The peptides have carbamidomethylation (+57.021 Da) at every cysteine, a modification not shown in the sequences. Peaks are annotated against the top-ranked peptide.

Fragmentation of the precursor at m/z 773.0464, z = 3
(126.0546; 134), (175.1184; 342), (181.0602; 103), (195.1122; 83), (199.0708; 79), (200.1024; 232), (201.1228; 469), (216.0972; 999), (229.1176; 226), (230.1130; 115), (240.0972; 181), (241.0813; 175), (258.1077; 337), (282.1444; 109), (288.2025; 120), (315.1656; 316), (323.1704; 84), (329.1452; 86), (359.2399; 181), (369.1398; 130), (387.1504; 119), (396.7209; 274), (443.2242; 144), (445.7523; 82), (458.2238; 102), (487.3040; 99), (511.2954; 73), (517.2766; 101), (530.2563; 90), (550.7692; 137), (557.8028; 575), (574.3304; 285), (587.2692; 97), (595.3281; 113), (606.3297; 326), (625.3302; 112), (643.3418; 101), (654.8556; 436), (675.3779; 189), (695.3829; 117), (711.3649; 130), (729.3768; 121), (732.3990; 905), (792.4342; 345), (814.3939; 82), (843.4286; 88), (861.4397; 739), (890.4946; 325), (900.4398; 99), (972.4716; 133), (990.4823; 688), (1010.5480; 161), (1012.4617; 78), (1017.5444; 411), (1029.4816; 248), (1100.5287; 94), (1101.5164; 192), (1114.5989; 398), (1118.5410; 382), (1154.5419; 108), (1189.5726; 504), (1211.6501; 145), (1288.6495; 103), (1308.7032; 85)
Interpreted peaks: 175.1184 -> y1, 288.2025 -> y2, 359.2399 -> y3, 574.3304 -> y5, 675.3779 -> y6, 732.3990 -> y7, 861.4397 -> y8, 990.4823 -> y9, 1118.5410 -> y10, 1189.5726 -> y11, 1288.6495 -> y12, 216.0972 -> b2, 315.1656 -> b3, 443.2242 -> b4, 530.2563 -> b5, 643.3418 -> b6, 900.4398 -> b8, 1029.4816 -> b9, 843.4286 -> y8-H2O, 972.4716 -> y9-H2O, 1100.5287 -> y10-H2O, 1101.5164 -> y10-NH3, 550.7692 -> y10-H2O++, 199.0708 -> b2-NH3, 625.3302 -> b6-H2O, 1012.4617 -> b9-NH3, 200.1024 -> internal AQ, 201.1228 -> internal SL, 229.1176 -> internal EV, 230.1130 -> internal EQ-CO, 240.0972 -> internal EQ-H2O, 258.1077 -> internal EQ, 329.1452 -> internal AQE, 369.1398 -> internal EQE-H2O, 387.1504 -> internal EQE, 458.2238 -> internal QSLE
Rank 1: SQVQSLEQEVAQEEGTSQALR (almost certain)
Elemental formula: C94H157N29O39
Monoisotopic mass: 2316.1193 Da
Error: -0.9 ppm
Share of listed intensity explained: 64%
Cleavages seen: 17 of 20
Protein: Centrosomal protein of 85 kDa (CEP85, Q6P2H3)
Precursor neutral mass: 2316.117 Da
Order taken from the database: S1-Q2, E7-Q8, S17-Q18
Probable co-eluting peptide: EGTLTQVPLAPPPPGAPPSPAPAR [z=3] - 511.2954 -> y5, 695.3829 -> y7, 729.3768 -> b7, 792.4342 -> y8, 1010.5480 -> b10, 1017.5444 -> y11, 1114.5989 -> y12, 1211.6501 -> y13, 1308.7032 -> y14

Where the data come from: The study's record names Homo sapiens and Mus musculus. The protease here was trypsin. Analysis was carried out on Orbitrap Exploris 480.